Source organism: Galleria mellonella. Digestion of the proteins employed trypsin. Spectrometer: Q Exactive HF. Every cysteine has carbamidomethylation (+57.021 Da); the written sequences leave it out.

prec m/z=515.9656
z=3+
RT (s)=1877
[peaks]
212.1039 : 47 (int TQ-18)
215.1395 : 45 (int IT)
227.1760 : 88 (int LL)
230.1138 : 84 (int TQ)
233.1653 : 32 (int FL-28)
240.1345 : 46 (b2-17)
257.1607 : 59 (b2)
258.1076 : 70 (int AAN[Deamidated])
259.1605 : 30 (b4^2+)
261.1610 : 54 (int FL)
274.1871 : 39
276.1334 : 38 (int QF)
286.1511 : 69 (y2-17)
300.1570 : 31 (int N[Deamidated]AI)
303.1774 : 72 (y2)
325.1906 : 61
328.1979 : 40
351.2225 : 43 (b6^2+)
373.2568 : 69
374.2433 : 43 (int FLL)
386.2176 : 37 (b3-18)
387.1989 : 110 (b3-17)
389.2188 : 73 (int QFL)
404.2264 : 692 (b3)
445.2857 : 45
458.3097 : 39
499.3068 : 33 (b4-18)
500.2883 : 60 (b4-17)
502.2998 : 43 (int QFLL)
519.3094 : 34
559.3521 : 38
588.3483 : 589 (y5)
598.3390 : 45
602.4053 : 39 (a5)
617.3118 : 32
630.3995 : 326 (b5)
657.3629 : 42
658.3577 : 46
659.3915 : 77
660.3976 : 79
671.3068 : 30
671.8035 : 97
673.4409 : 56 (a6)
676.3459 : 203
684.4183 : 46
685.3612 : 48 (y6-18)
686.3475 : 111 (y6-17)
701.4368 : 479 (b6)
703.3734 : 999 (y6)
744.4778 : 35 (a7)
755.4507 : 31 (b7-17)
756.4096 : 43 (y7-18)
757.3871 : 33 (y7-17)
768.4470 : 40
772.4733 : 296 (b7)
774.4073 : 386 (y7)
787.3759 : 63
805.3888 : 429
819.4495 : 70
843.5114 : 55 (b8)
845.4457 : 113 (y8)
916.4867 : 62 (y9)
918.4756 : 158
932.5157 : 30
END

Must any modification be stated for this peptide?
Yes, modified as follows: deamidation on N9.

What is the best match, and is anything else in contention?
KQFLLAAAN[Deamidated]AITQR
Est. probability: 99%